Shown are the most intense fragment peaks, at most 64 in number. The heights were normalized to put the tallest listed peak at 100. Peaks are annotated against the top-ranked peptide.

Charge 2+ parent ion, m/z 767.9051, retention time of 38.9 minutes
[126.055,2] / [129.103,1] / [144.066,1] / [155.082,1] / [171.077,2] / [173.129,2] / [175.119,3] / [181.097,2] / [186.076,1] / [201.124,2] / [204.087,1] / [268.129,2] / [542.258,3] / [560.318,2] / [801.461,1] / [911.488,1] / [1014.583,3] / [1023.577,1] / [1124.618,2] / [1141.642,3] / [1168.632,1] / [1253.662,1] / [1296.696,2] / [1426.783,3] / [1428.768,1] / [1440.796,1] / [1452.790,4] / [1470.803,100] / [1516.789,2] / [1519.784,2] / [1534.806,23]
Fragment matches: 175.119 y1, 560.318 y5, 801.461 y7, 201.124 b2, 1141.642 y10-CH4SO, 911.488 b8-CH4SO, 1168.632 b11-CH4SO, 1296.696 b12-CH4SO, 173.129 a2, 1534.806 precursor
Suggested sequence: SLETM[+15.9949]RQLGSLQR (90%)
PTMs: oxidation on M5
Error: +1.5 ppm
Explained intensity: 23%
Cleavages seen: 4 of 12
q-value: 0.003
Protein match: Ameloblastin (AMBN, Q9NP70)
Taxon: Homo sapiens
Observed mass: 1533.796 Da
Order taken from the database: S1-L2, E3-R6, Q7-L8, G9-Q12

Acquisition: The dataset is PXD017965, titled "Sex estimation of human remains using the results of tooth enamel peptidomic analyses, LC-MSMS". The sample was sourced from Homo sapiens. The experiment did not involve protease digestion of the sample. Instrument: Q Exactive.